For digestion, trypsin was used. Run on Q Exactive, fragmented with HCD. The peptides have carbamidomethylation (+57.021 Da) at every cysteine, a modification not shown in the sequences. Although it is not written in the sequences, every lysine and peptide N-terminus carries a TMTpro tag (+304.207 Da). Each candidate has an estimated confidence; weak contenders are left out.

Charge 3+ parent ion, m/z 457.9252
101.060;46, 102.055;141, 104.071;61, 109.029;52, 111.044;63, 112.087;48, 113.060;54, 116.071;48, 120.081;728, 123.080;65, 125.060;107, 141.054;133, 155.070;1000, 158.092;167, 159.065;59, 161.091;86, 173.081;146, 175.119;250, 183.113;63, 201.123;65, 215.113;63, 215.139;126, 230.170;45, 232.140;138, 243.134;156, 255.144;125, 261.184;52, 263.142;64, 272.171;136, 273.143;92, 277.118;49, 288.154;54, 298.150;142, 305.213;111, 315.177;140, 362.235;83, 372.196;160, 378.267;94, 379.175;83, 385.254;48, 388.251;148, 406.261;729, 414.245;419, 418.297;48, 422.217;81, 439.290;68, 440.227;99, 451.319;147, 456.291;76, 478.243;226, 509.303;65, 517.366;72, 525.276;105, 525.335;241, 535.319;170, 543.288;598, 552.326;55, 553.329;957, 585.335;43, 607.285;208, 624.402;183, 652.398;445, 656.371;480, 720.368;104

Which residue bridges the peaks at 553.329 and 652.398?
The interval measures 99.069 and matches valine (V), residue mass 99.068.

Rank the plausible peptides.
TFVLEVM[Oxidation]GR
Confidence: almost certain
Close rivals: none

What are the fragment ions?
175.119: y1 +R
232.140: y2 +G
379.175: y3 +M[Oxidation]
478.243: y4 +V
607.285: y5 +E
720.368: y6 +L
406.261: b1 +T
553.329: b2 +F
652.398: b3 +V
158.092: y1-NH3
215.113: y2-NH3
315.177: y3-CH4SO
414.245: y4-CH4SO
543.288: y5-CH4SO
656.371: y6-CH4SO
535.319: b2-H2O
378.267: a1
525.335: a2
624.402: a3
215.139: int. LE-CO
243.134: int. LE
102.055: E immonium
112.087: R-NH3 immonium
120.081: F immonium
305.213: tag ion

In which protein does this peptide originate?
ATP-dependent 6-phosphofructokinase, liver type (PFKL, P17858), residues 202 to 210 (not unique: other genes encoding it, 2).